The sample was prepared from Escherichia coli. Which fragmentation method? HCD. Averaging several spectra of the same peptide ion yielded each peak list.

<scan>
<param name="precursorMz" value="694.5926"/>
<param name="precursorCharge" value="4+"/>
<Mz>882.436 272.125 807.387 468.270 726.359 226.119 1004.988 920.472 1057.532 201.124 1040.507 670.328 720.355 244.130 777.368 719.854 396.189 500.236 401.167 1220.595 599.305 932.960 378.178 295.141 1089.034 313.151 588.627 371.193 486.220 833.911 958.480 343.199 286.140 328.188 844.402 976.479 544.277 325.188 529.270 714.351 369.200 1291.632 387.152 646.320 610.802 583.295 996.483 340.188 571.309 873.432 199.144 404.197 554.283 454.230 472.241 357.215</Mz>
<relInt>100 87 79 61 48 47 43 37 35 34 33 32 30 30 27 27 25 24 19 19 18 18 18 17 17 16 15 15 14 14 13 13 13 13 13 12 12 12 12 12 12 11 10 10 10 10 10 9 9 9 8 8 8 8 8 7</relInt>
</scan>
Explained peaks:
y3 369.200
y4 468.270
y5 583.295
y6 670.328
y7 807.387
y7²⁺ 404.197
y8 920.472
y9 1057.532
y9²⁺ 529.270
y10 1220.595
y10²⁺ 610.802
y11 1291.632
y11²⁺ 646.320
y12²⁺ 719.854
y13²⁺ 777.368
y14²⁺ 833.911
y15²⁺ 882.436
y15³⁺ 588.627
y16²⁺ 932.960
y17²⁺ 976.479
y18²⁺ 1004.988
y19²⁺ 1040.507
y20²⁺ 1089.034
y20³⁺ 726.359
b3 272.125
b4 371.193
b5 486.220
b6 599.305
y15-H2O²⁺ 873.432
y18-NH3²⁺ 996.483
a3 244.130
a4 343.199
a6 571.309
internal VV 199.144
internal PAG 226.119
internal STP 286.140
internal PAGS 313.151
internal VDL 328.188
internal PLDFA 544.277
y12²⁺ iso1 720.355
Peptide matches: {"GDVVDLPAGSTPLDFAYHIHSDVGHR": "99%"}
Elemental formula: C123H183N35O39
Monoisotopic mass: 2774.3412 Da
Backbone bonds with an ion: 21 of 25
Protein match: GTP pyrophosphokinase (relA, P0AG20)
Order not fixed by the main ion series: G1-V3, G24-R26